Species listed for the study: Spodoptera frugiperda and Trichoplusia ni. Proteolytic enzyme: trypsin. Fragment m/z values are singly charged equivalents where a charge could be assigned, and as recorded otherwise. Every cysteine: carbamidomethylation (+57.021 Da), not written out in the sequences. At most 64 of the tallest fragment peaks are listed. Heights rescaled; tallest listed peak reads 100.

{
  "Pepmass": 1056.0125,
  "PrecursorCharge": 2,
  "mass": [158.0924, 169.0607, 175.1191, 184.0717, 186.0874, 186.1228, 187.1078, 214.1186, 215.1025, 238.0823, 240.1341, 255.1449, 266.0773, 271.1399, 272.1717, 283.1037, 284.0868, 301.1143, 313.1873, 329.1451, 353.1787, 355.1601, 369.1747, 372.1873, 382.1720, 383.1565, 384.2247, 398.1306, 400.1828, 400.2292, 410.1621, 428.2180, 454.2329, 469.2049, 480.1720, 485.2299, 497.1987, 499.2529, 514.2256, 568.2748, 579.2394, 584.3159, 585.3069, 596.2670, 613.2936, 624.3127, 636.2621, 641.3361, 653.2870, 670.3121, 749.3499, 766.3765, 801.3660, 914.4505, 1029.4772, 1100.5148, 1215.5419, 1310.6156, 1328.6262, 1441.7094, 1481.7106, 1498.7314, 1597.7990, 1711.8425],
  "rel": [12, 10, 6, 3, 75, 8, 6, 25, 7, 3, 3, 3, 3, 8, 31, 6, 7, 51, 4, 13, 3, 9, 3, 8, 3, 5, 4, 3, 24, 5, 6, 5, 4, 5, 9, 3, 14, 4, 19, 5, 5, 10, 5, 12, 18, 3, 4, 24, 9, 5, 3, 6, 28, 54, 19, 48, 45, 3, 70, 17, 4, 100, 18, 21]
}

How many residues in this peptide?
A total of 20 residues.

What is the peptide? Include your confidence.
NADVNVGILDADICGPSQPR, 99%

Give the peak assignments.
158.0924 (a2) | 169.0607 (b2-NH3) | 175.1191 (y1) | 186.0874 (b2) | 186.1228 (internal-VN-CO) | 187.1078 (internal-DV-CO) | 214.1186 (internal-VN) | 215.1025 (internal-DV) | 255.1449 (y2-NH3) | 271.1399 (internal-NVG) | 272.1717 (y2) | 283.1037 (b3-H2O) | 284.0868 (b3-NH3) | 301.1143 (b3) | 313.1873 (internal-VNV) | 329.1451 (internal-DVN) | 372.1873 (a4) | 382.1720 (b4-H2O) | 383.1565 (b4-NH3) | 384.2247 (internal-NVGI) | 400.1828 (b4) | 400.2292 (y3) | 428.2180 (internal-DVNV) | 497.1987 (b5-NH3) | 514.2256 (b5) | 584.3159 (y5) | 585.3069 (a6) | 596.2670 (b6-NH3) | 613.2936 (b6) | 624.3127 (y6-NH3) | 641.3361 (y6) | 653.2870 (b7-NH3) | 670.3121 (b7) | 766.3765 (b8-NH3) | 801.3660 (y7) | 914.4505 (y8) | 1029.4772 (y9) | 1100.5148 (y10) | 1215.5419 (y11) | 1328.6262 (y12) | 1441.7094 (y13) | 1481.7106 (y14-NH3) | 1498.7314 (y14) | 1597.7990 (y15)

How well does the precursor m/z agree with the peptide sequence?
Theoretical m/z 1056.0129; mass error -0.4 ppm.

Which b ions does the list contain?
b2, b3, b4, b5, b6 and b7.

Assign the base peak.
m/z 1498.7314 represents y14, namely the last 14 residues (GILDADICGPSQPR), charge 1+.